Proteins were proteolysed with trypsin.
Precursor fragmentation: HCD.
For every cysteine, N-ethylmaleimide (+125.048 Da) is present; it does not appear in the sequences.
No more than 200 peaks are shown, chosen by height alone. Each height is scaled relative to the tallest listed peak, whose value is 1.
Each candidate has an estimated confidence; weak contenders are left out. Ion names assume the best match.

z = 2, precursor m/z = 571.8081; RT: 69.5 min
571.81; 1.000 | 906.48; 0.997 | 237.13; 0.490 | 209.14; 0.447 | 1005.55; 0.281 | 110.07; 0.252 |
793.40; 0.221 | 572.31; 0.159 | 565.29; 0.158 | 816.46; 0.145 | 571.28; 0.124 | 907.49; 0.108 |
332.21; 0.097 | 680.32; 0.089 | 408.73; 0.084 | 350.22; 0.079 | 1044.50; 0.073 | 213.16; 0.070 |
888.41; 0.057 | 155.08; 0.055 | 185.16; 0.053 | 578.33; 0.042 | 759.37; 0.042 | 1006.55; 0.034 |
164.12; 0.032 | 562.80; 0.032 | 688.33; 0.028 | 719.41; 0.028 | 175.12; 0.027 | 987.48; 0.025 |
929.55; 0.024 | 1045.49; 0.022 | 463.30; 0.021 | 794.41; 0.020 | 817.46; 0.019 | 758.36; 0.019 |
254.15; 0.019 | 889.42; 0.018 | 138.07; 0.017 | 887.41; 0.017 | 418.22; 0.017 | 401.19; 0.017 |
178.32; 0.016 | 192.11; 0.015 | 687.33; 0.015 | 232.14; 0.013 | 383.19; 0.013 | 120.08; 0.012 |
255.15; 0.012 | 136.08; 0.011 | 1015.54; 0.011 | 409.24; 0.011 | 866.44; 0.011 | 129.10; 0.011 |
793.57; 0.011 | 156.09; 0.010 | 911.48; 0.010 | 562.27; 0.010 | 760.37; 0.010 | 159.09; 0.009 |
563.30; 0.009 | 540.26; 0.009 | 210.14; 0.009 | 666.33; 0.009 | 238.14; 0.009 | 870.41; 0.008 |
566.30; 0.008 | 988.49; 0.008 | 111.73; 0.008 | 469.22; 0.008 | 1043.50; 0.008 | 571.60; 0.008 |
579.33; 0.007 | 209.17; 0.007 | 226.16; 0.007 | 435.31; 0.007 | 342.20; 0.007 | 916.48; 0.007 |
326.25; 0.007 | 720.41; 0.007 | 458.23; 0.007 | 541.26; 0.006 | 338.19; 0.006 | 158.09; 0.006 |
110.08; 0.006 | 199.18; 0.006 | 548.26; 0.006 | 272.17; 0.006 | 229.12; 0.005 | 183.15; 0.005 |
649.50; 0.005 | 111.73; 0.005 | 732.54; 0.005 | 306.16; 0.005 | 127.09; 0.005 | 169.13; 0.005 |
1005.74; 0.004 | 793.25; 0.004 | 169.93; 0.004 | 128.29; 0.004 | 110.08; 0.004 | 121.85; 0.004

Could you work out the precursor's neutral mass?
Applying (m/z − 1.00728) × 2 yields 1141.602 Da.

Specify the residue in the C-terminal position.
Arginine, i.e. R.

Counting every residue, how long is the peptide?
9 residues in total.

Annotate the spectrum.
| m/z | ion |
|---|---|
| 110.07 | imm. H |
| 120.08 | imm. F |
| 158.09 | y1-NH3 |
| 159.09 | imm. W |
| 175.12 | y1 |
| 185.16 | internal-VI-CO |
| 209.14 | a2 |
| 210.14 | a2 13C |
| 213.16 | internal-VI |
| 229.12 | internal-LD |
| 232.14 | y2 |
| 237.13 | b2 |
| 238.14 | b2 13C |
| 326.25 | internal-VIL |
| 332.21 | b3-H2O |
| 350.22 | b3 |
| 401.19 | y3-NH3 |
| 418.22 | y3 |
| 435.31 | a4 |
| 463.30 | b4 |
| 548.26 | y4-NH3 |
| 562.80 | precursor-H2O²⁺ |
| 563.30 | precursor-NH3²⁺ |
| 565.29 | y4 |
| 566.30 | y4 13C |
| 571.81 | precursor²⁺ |
| 572.31 | precursor²⁺ 13C |
| 578.33 | b5 |
| 579.33 | b5 13C |
| 680.32 | y5 |
| 793.40 | y6 |
| 794.41 | y6 13C |
| 906.48 | y7 |
| 907.49 | y7 13C |
| 911.48 | b7 |
| 1005.55 | y8 |
| 1006.55 | y8 13C |

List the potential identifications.
  HVILDFWGR - almost certain, 99%

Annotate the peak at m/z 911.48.
The ion b7 gives the peak at m/z 911.48; it corresponds to the first 7 residues (HVILDFW), charge 1+.